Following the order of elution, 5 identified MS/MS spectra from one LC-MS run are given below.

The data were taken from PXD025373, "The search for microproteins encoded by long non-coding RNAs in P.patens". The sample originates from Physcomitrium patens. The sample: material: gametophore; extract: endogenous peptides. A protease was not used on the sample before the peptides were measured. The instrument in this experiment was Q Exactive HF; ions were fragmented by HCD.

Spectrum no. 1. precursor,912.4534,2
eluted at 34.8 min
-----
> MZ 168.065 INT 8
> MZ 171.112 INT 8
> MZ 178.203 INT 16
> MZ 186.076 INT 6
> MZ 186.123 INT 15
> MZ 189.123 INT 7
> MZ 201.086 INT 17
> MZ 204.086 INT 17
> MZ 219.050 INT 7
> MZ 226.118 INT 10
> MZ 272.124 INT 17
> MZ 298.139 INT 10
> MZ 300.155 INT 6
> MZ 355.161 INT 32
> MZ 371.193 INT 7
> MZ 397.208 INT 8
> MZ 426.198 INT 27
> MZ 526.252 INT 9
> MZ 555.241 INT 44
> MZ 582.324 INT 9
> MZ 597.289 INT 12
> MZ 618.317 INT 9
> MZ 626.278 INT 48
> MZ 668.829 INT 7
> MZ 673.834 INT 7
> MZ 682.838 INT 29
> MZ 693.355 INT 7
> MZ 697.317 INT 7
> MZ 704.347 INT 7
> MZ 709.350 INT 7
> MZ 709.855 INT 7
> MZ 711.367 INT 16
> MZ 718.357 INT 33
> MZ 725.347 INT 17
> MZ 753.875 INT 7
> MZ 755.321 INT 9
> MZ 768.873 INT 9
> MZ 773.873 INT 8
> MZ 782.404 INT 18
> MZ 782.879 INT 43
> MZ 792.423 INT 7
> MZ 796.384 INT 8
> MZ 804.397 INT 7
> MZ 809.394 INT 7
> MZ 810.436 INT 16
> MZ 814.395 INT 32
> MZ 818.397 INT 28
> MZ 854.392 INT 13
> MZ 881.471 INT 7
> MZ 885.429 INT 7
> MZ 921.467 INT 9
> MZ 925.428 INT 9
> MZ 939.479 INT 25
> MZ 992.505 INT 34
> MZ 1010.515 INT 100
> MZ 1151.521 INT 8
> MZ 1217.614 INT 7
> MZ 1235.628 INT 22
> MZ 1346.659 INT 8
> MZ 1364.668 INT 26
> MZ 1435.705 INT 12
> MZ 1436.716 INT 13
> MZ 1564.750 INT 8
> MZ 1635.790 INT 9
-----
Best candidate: EVGKPEAVEAPGAEAEAVA, almost certain, 99%
Modifications: none
Bond coverage: 9 of 18
Precursor neutral mass: 1822.892 Da
Fragment matches:
-----
> MZ 168.065 INT 8 ?
> MZ 171.112 INT 8 y2-H2O
> MZ 178.203 INT 16 ?
> MZ 186.076 INT 6 ?
> MZ 186.123 INT 15 internal GK
> MZ 189.123 INT 7 y2
> MZ 201.086 INT 17 internal EA
> MZ 204.086 INT 17 ?
> MZ 219.050 INT 7 ?
> MZ 226.118 INT 10 internal APG
> MZ 272.124 INT 17 internal AEA
> MZ 298.139 INT 10 internal PEA
> MZ 300.155 INT 6 internal EAV
> MZ 355.161 INT 32 internal EAPG
> MZ 371.193 INT 7 y4-H2O
> MZ 397.208 INT 8 b4-NH3
> MZ 426.198 INT 27 internal PGAEA
> MZ 526.252 INT 9 internal PEAVE
> MZ 555.241 INT 44 internal PGAEAE
> MZ 582.324 INT 9 ?
> MZ 597.289 INT 12 internal PEAVEA
> MZ 618.317 INT 9 b13 2+
> MZ 626.278 INT 48 ?
> MZ 668.829 INT 7 ?
> MZ 673.834 INT 7 b14-H2O 2+
> MZ 682.838 INT 29 b14 2+
> MZ 693.355 INT 7 b7-H2O
> MZ 697.317 INT 7 ?
> MZ 704.347 INT 7 ?
> MZ 709.350 INT 7 b15-H2O 2+
> MZ 709.855 INT 7 b15-H2O 2+ iso1
> MZ 711.367 INT 16 b7
> MZ 718.357 INT 33 b15 2+
> MZ 725.347 INT 17 ?
> MZ 753.875 INT 7 ?
> MZ 755.321 INT 9 ?
> MZ 768.873 INT 9 ?
> MZ 773.873 INT 8 b16-H2O 2+
> MZ 782.404 INT 18 ?
> MZ 782.879 INT 43 b16 2+
> MZ 792.423 INT 7 b8-H2O
> MZ 796.384 INT 8 y9-H2O
> MZ 804.397 INT 7 ?
> MZ 809.394 INT 7 b17-H2O 2+
> MZ 810.436 INT 16 b8
> MZ 814.395 INT 32 y9
> MZ 818.397 INT 28 b17 2+
> MZ 854.392 INT 13 ?
> MZ 881.471 INT 7 ?
> MZ 885.429 INT 7 y10
> MZ 921.467 INT 9 b9-H2O
> MZ 925.428 INT 9 ?
> MZ 939.479 INT 25 b9
> MZ 992.505 INT 34 b10-H2O
> MZ 1010.515 INT 100 b10
> MZ 1151.521 INT 8 ?
> MZ 1217.614 INT 7 b13-H2O
> MZ 1235.628 INT 22 b13
> MZ 1346.659 INT 8 b14-H2O
> MZ 1364.668 INT 26 b14
> MZ 1435.705 INT 12 b15
> MZ 1436.716 INT 13 b15 iso1
> MZ 1564.750 INT 8 b16
> MZ 1635.790 INT 9 b17
-----

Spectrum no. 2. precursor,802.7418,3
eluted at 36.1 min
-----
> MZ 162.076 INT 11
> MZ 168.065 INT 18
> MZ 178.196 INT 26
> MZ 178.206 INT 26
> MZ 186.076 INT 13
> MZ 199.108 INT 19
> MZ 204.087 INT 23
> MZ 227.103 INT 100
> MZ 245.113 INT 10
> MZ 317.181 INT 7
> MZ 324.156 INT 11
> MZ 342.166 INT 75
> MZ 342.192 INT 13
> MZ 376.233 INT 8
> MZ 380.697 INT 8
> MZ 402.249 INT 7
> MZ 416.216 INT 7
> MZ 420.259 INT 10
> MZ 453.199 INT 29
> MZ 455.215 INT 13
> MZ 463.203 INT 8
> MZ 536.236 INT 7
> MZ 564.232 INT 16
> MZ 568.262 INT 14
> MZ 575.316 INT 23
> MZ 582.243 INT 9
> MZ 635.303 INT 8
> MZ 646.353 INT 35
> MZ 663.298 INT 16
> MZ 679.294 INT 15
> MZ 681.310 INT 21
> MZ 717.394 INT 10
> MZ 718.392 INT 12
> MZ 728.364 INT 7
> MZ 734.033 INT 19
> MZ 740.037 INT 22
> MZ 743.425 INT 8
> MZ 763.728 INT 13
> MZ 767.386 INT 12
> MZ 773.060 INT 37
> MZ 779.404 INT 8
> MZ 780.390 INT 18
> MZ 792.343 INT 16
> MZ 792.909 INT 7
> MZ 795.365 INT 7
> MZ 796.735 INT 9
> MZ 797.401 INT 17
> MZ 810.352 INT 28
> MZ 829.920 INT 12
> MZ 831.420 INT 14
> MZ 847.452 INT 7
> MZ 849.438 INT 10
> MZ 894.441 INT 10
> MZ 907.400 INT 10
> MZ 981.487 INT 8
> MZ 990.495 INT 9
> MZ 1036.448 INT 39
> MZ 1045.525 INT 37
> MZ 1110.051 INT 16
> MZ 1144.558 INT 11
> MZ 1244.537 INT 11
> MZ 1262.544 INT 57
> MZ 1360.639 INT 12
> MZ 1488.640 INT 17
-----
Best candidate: ASNSDSIRELASEKAVESSKQVA, highly likely, 90%
Modifications: none
Bond coverage: 7 of 22
Precursor neutral mass: 2405.204 Da
Fragment matches:
-----
> MZ 162.076 INT 11 ?
> MZ 168.065 INT 18 ?
> MZ 178.196 INT 26 ?
> MZ 178.206 INT 26 ?
> MZ 186.076 INT 13 ?
> MZ 199.108 INT 19 ?
> MZ 204.087 INT 23 ?
> MZ 227.103 INT 100 ?
> MZ 245.113 INT 10 ?
> MZ 317.181 INT 7 y3
> MZ 324.156 INT 11 ?
> MZ 342.166 INT 75 ?
> MZ 342.192 INT 13 ?
> MZ 376.233 INT 8 ?
> MZ 380.697 INT 8 ?
> MZ 402.249 INT 7 ?
> MZ 416.216 INT 7 ?
> MZ 420.259 INT 10 ?
> MZ 453.199 INT 29 ?
> MZ 455.215 INT 13 ?
> MZ 463.203 INT 8 ?
> MZ 536.236 INT 7 ?
> MZ 564.232 INT 16 ?
> MZ 568.262 INT 14 ?
> MZ 575.316 INT 23 ?
> MZ 582.243 INT 9 ?
> MZ 635.303 INT 8 ?
> MZ 646.353 INT 35 ?
> MZ 663.298 INT 16 ?
> MZ 679.294 INT 15 ?
> MZ 681.310 INT 21 ?
> MZ 717.394 INT 10 ?
> MZ 718.392 INT 12 ?
> MZ 728.364 INT 7 ?
> MZ 734.033 INT 19 ?
> MZ 740.037 INT 22 ?
> MZ 743.425 INT 8 ?
> MZ 763.728 INT 13 ?
> MZ 767.386 INT 12 ?
> MZ 773.060 INT 37 ?
> MZ 779.404 INT 8 y15-H2O 2+
> MZ 780.390 INT 18 b15 2+
> MZ 792.343 INT 16 ?
> MZ 792.909 INT 7 ?
> MZ 795.365 INT 7 ?
> MZ 796.735 INT 9 parent-H2O 3+
> MZ 797.401 INT 17 ?
> MZ 810.352 INT 28 ?
> MZ 829.920 INT 12 b16 2+
> MZ 831.420 INT 14 ?
> MZ 847.452 INT 7 y8
> MZ 849.438 INT 10 ?
> MZ 894.441 INT 10 b17 2+
> MZ 907.400 INT 10 ?
> MZ 981.487 INT 8 b19 2+
> MZ 990.495 INT 9 ?
> MZ 1036.448 INT 39 ?
> MZ 1045.525 INT 37 b20 2+
> MZ 1110.051 INT 16 ?
> MZ 1144.558 INT 11 b11
> MZ 1244.537 INT 11 ?
> MZ 1262.544 INT 57 ?
> MZ 1360.639 INT 12 b13
> MZ 1488.640 INT 17 ?
-----

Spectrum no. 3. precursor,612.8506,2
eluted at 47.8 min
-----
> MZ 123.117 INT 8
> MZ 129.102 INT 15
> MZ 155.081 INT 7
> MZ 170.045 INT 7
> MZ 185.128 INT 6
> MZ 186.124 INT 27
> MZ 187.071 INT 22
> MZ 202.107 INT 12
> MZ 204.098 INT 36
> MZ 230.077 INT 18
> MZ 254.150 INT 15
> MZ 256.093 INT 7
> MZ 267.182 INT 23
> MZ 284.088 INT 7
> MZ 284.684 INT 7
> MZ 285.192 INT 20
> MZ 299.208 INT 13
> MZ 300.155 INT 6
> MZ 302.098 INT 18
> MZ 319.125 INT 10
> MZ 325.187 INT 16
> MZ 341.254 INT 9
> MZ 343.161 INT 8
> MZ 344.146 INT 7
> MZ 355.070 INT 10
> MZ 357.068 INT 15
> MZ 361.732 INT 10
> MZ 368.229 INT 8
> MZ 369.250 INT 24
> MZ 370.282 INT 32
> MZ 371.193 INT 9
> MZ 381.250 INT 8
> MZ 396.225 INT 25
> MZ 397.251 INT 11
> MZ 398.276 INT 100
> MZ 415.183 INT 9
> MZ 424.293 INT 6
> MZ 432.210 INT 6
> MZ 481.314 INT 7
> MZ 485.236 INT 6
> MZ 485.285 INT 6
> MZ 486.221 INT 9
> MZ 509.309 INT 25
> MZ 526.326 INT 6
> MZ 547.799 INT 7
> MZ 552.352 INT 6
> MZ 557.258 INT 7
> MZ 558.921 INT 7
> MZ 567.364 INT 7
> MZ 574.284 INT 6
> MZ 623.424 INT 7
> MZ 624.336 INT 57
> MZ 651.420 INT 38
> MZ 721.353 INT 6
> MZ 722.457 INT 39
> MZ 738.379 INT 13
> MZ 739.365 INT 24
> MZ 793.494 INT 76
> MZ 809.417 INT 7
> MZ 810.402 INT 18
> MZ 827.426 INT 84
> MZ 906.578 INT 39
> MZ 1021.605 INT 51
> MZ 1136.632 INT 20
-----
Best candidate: GKVLPGVAALDNA, almost certain, 99%
Modifications: none
Bond coverage: 9 of 12
Precursor neutral mass: 1223.687 Da
Fragment matches:
-----
> MZ 123.117 INT 8 ?
> MZ 129.102 INT 15 ?
> MZ 155.081 INT 7 internal PG
> MZ 170.045 INT 7 ?
> MZ 185.128 INT 6 internal AL
> MZ 186.124 INT 27 b2
> MZ 187.071 INT 22 y2-NH3
> MZ 202.107 INT 12 ?
> MZ 204.098 INT 36 y2
> MZ 230.077 INT 18 internal DN
> MZ 254.150 INT 15 internal PGV
> MZ 256.093 INT 7 ?
> MZ 267.182 INT 23 b3-H2O
> MZ 284.088 INT 7 ?
> MZ 284.684 INT 7 ?
> MZ 285.192 INT 20 b3
> MZ 299.208 INT 13 ?
> MZ 300.155 INT 6 internal ALD
> MZ 302.098 INT 18 y3-NH3
> MZ 319.125 INT 10 y3
> MZ 325.187 INT 16 internal PGVA
> MZ 341.254 INT 9 internal KVL
> MZ 343.161 INT 8 internal LDN
> MZ 344.146 INT 7 ?
> MZ 355.070 INT 10 ?
> MZ 357.068 INT 15 ?
> MZ 361.732 INT 10 b8 2+
> MZ 368.229 INT 8 ?
> MZ 369.250 INT 24 ?
> MZ 370.282 INT 32 a4
> MZ 371.193 INT 9 internal AALD
> MZ 381.250 INT 8 b4-NH3
> MZ 396.225 INT 25 internal PGVAA
> MZ 397.251 INT 11 b9 2+
> MZ 398.276 INT 100 b4
> MZ 415.183 INT 9 y4-NH3
> MZ 424.293 INT 6 ?
> MZ 432.210 INT 6 y4
> MZ 481.314 INT 7 ?
> MZ 485.236 INT 6 y5-H2O
> MZ 485.285 INT 6 ?
> MZ 486.221 INT 9 y5-NH3
> MZ 509.309 INT 25 internal PGVAAL
> MZ 526.326 INT 6 ?
> MZ 547.799 INT 7 ?
> MZ 552.352 INT 6 b6
> MZ 557.258 INT 7 y6-NH3
> MZ 558.921 INT 7 ?
> MZ 567.364 INT 7 ?
> MZ 574.284 INT 6 y6
> MZ 623.424 INT 7 a7
> MZ 624.336 INT 57 ?
> MZ 651.420 INT 38 b7
> MZ 721.353 INT 6 ?
> MZ 722.457 INT 39 b8
> MZ 738.379 INT 13 ?
> MZ 739.365 INT 24 ?
> MZ 793.494 INT 76 b9
> MZ 809.417 INT 7 y9-H2O
> MZ 810.402 INT 18 y9-NH3
> MZ 827.426 INT 84 y9
> MZ 906.578 INT 39 b10
> MZ 1021.605 INT 51 b11
> MZ 1136.632 INT 20 ?
-----

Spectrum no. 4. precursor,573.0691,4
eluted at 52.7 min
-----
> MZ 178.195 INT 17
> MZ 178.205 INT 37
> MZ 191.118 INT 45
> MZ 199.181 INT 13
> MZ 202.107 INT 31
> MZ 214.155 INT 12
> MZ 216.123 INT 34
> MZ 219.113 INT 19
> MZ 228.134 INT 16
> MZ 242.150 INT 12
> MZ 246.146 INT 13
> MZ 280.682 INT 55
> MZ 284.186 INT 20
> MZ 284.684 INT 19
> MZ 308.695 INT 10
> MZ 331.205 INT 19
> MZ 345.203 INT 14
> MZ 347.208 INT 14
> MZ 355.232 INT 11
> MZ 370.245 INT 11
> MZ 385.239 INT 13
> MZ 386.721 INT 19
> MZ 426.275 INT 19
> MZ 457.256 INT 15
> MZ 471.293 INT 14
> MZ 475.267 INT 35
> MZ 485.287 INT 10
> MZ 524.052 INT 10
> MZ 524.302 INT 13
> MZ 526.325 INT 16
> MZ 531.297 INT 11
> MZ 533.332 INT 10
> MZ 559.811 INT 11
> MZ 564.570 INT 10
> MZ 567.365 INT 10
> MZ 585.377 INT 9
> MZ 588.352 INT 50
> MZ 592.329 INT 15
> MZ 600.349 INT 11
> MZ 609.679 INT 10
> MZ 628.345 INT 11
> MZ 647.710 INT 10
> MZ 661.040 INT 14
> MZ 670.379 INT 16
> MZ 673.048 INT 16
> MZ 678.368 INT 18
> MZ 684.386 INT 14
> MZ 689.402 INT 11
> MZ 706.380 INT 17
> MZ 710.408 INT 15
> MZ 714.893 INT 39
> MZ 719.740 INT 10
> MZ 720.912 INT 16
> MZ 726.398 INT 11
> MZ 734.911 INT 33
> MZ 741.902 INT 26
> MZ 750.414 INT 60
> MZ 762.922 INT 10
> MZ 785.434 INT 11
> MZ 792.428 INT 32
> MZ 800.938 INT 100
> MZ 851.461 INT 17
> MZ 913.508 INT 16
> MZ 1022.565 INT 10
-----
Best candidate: AFKQITTASDNLRKEVQLIN, highly likely, 90%
Modifications: none
Bond coverage: 9 of 19
Precursor neutral mass: 2288.247 Da
Fragment matches:
-----
> MZ 178.195 INT 17 ?
> MZ 178.205 INT 37 ?
> MZ 191.118 INT 45 a2
> MZ 199.181 INT 13 ?
> MZ 202.107 INT 31 ?
> MZ 214.155 INT 12 internal QI-CO
> MZ 216.123 INT 34 ?
> MZ 219.113 INT 19 b2
> MZ 228.134 INT 16 y2-H2O
> MZ 242.150 INT 12 internal QI
> MZ 246.146 INT 13 y2
> MZ 280.682 INT 55 ?
> MZ 284.186 INT 20 ?
> MZ 284.684 INT 19 ?
> MZ 308.695 INT 10 ?
> MZ 331.205 INT 19 ?
> MZ 345.203 INT 14 b6 2+
> MZ 347.208 INT 14 b3
> MZ 355.232 INT 11 internal QLI
> MZ 370.245 INT 11 internal KQI
> MZ 385.239 INT 13 ?
> MZ 386.721 INT 19 b7-H2O 2+
> MZ 426.275 INT 19 ?
> MZ 457.256 INT 15 b4-H2O
> MZ 471.293 INT 14 internal KQIT
> MZ 475.267 INT 35 b4
> MZ 485.287 INT 10 ?
> MZ 524.052 INT 10 ?
> MZ 524.302 INT 13 ?
> MZ 526.325 INT 16 ?
> MZ 531.297 INT 11 ?
> MZ 533.332 INT 10 ?
> MZ 559.811 INT 11 ?
> MZ 564.570 INT 10 ?
> MZ 567.365 INT 10 ?
> MZ 585.377 INT 9 ?
> MZ 588.352 INT 50 b5
> MZ 592.329 INT 15 ?
> MZ 600.349 INT 11 ?
> MZ 609.679 INT 10 ?
> MZ 628.345 INT 11 ?
> MZ 647.710 INT 10 ?
> MZ 661.040 INT 14 ?
> MZ 670.379 INT 16 ?
> MZ 673.048 INT 16 ?
> MZ 678.368 INT 18 ?
> MZ 684.386 INT 14 ?
> MZ 689.402 INT 11 b6
> MZ 706.380 INT 17 y12-NH3 2+
> MZ 710.408 INT 15 ?
> MZ 714.893 INT 39 y12 2+
> MZ 719.740 INT 10 b19 3+
> MZ 720.912 INT 16 ?
> MZ 726.398 INT 11 ?
> MZ 734.911 INT 33 ?
> MZ 741.902 INT 26 y13-NH3 2+
> MZ 750.414 INT 60 y13 2+
> MZ 762.922 INT 10 ?
> MZ 785.434 INT 11 ?
> MZ 792.428 INT 32 y14-NH3 2+
> MZ 800.938 INT 100 y14 2+
> MZ 851.461 INT 17 y15 2+
> MZ 913.508 INT 16 ?
> MZ 1022.565 INT 10 b18 2+
-----

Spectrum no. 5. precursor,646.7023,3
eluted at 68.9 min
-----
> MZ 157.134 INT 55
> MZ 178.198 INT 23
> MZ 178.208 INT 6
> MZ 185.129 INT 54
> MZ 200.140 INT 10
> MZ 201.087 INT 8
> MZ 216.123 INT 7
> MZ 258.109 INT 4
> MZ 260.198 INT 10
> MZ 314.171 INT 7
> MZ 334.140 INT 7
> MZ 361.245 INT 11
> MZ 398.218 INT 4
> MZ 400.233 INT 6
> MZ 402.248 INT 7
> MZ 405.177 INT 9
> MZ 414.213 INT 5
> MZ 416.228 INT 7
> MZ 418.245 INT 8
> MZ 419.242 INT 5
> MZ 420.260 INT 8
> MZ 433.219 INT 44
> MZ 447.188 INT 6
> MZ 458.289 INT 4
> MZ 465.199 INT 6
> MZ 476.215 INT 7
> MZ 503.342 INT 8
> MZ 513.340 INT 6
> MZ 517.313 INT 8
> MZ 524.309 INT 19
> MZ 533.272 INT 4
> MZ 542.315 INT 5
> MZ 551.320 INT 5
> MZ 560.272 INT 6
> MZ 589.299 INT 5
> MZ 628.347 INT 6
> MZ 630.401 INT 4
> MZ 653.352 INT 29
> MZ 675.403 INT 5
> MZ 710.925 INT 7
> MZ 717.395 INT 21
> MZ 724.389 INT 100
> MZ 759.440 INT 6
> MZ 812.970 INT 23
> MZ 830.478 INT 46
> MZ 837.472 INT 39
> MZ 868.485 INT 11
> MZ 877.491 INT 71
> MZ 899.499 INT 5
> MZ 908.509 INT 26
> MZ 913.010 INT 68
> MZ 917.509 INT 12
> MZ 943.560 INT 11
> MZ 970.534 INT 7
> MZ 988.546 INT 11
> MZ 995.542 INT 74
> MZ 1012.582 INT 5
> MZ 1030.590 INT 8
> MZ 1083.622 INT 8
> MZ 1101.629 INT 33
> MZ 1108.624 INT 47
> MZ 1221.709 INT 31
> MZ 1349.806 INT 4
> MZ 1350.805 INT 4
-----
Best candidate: IAEGFAKIISAIAEYTIK, almost certain, 99%
Modifications: none
Bond coverage: 15 of 17
Precursor neutral mass: 1937.085 Da
Fragment matches:
-----
> MZ 157.134 INT 55 a2
> MZ 178.198 INT 23 ?
> MZ 178.208 INT 6 ?
> MZ 185.129 INT 54 b2
> MZ 200.140 INT 10 internal AK
> MZ 201.087 INT 8 internal AE
> MZ 216.123 INT 7 ?
> MZ 258.109 INT 4 internal AEG
> MZ 260.198 INT 10 y2
> MZ 314.171 INT 7 b3
> MZ 334.140 INT 7 internal EGF
> MZ 361.245 INT 11 y3
> MZ 398.218 INT 4 ?
> MZ 400.233 INT 6 ?
> MZ 402.248 INT 7 ?
> MZ 405.177 INT 9 internal AEGF
> MZ 414.213 INT 5 ?
> MZ 416.228 INT 7 ?
> MZ 418.245 INT 8 ?
> MZ 419.242 INT 5 y7 2+
> MZ 420.260 INT 8 ?
> MZ 433.219 INT 44 ?
> MZ 447.188 INT 6 ?
> MZ 458.289 INT 4 ?
> MZ 465.199 INT 6 internal AEYT
> MZ 476.215 INT 7 ?
> MZ 503.342 INT 8 ?
> MZ 513.340 INT 6 ?
> MZ 517.313 INT 8 ?
> MZ 524.309 INT 19 y4
> MZ 533.272 INT 4 ?
> MZ 542.315 INT 5 b11-H2O 2+
> MZ 551.320 INT 5 b11 2+
> MZ 560.272 INT 6 ?
> MZ 589.299 INT 5 b6
> MZ 628.347 INT 6 ?
> MZ 630.401 INT 4 ?
> MZ 653.352 INT 29 y5
> MZ 675.403 INT 5 y12 2+
> MZ 710.925 INT 7 y13 2+
> MZ 717.395 INT 21 b7
> MZ 724.389 INT 100 y6
> MZ 759.440 INT 6 ?
> MZ 812.970 INT 23 y15 2+
> MZ 830.478 INT 46 b8
> MZ 837.472 INT 39 y7
> MZ 868.485 INT 11 y16-H2O 2+
> MZ 877.491 INT 71 y16 2+
> MZ 899.499 INT 5 ?
> MZ 908.509 INT 26 y8
> MZ 913.010 INT 68 y17 2+
> MZ 917.509 INT 12 ?
> MZ 943.560 INT 11 b9
> MZ 970.534 INT 7 ?
> MZ 988.546 INT 11 ?
> MZ 995.542 INT 74 y9
> MZ 1012.582 INT 5 b10-H2O
> MZ 1030.590 INT 8 b10
> MZ 1083.622 INT 8 b11-H2O
> MZ 1101.629 INT 33 b11
> MZ 1108.624 INT 47 y10
> MZ 1221.709 INT 31 y11
> MZ 1349.806 INT 4 y12
> MZ 1350.805 INT 4 y12 iso1
-----